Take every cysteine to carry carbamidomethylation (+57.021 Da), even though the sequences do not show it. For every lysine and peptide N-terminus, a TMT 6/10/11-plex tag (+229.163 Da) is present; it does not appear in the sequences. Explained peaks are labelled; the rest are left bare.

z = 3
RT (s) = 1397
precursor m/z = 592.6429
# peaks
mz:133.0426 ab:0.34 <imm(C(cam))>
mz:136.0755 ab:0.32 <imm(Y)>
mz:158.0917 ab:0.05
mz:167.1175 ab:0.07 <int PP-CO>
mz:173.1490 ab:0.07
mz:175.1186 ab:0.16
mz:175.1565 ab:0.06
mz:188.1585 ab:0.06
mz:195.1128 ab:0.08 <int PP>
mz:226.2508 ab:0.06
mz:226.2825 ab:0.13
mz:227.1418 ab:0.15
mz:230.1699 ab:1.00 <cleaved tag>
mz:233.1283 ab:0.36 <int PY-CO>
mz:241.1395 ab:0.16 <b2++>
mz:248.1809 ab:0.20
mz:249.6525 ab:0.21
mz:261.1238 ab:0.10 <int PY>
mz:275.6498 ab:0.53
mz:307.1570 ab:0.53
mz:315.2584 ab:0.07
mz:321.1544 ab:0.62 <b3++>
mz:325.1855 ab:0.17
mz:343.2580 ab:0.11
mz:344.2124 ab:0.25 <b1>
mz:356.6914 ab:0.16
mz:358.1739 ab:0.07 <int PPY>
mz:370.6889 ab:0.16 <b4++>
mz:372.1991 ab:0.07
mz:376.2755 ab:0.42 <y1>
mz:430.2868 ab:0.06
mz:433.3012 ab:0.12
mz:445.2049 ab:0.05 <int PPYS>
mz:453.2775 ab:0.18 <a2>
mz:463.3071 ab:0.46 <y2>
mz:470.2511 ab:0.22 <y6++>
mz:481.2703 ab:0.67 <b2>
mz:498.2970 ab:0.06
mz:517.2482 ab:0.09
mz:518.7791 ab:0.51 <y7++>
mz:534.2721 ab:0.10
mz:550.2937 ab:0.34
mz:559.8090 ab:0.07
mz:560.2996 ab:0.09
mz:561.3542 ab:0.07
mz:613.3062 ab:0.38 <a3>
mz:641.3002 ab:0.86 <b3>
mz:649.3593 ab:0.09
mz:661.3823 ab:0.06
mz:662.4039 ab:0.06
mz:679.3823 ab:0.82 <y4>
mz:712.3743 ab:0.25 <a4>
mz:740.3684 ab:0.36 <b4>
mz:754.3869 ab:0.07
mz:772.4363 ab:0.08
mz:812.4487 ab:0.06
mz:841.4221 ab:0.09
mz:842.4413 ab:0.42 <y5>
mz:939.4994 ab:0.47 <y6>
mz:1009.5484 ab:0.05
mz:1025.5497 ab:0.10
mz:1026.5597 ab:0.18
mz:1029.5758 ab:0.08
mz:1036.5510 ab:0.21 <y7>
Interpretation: NHCVPPYSESK
Estimated probability: 99%
Runners-up: none close
Molecular formula: C72[13C]8H124N18[15N]2O23S; Precursor mass error: -0.5 ppm; Intensity explained: 68%; Backbone bonds with an ion: 9 of 10; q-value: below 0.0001; Protein match: Deoxynucleotidyltransferase terminal-interacting protein 2 (DNTTIP2, Q5QJE6); Residues: 616-626

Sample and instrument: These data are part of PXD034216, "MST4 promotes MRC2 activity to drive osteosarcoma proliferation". The sample was obtained from Homo sapiens. The sample was digested using trypsin. How were the spectra acquired? On Orbitrap Fusion, using HCD.